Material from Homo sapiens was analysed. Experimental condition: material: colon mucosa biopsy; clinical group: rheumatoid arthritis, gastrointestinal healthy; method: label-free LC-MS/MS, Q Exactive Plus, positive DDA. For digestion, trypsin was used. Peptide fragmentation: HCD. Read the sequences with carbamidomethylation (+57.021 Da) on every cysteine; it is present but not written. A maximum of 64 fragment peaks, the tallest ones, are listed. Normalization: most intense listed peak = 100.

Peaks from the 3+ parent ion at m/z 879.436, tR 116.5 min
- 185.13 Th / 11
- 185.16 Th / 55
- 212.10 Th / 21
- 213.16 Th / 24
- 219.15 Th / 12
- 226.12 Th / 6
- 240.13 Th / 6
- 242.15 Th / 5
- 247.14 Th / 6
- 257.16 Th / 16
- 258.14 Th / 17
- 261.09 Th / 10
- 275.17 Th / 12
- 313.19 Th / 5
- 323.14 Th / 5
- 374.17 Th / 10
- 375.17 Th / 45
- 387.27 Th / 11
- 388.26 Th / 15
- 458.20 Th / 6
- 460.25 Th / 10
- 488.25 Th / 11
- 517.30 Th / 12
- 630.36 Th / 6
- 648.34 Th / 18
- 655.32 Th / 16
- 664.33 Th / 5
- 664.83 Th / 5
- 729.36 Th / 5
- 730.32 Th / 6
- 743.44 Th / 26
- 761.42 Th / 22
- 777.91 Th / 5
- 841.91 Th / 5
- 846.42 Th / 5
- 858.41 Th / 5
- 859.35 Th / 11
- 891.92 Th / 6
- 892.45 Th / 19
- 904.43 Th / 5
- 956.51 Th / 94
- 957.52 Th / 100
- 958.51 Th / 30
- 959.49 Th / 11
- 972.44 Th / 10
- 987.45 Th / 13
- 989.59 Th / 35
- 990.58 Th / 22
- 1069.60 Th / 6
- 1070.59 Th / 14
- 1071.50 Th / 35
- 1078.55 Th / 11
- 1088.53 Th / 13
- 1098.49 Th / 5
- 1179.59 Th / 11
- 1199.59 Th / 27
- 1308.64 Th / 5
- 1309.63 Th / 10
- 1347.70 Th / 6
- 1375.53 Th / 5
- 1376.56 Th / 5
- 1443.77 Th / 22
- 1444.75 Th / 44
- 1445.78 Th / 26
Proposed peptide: VIETNRENDKQETWMLMELQK at M+1, probability 90%
Formula: C112H183N31O38S2
Backbone bonds with an ion: 12 of 20
From protein: Desmoplakin (DSP, P15924)
Position in protein: 654-674
Precursor neutral mass: 2635.286 Da (M+1 peak)
Labelled peaks: 275.17 -> y2 | 388.26 -> y3 | 517.30 -> y4 | 648.34 -> y5 | 761.42 -> y6 | 892.45 -> y7 | 1078.55 -> y8 | 1179.59 -> y9 | 1308.64 -> y10 | 213.16 -> b2 | 1071.50 -> b9 | 1199.59 -> b10 | 664.33 -> b11²⁺ | 257.16 -> y2-H2O | 258.14 -> y2-NH3 | 1088.53 -> y17-NH3²⁺ | 1309.63 -> b11-H2O | 655.32 -> b11-H2O²⁺ | 185.16 -> a2 | 374.17 -> LME internal | 664.83 -> b11²⁺ M+1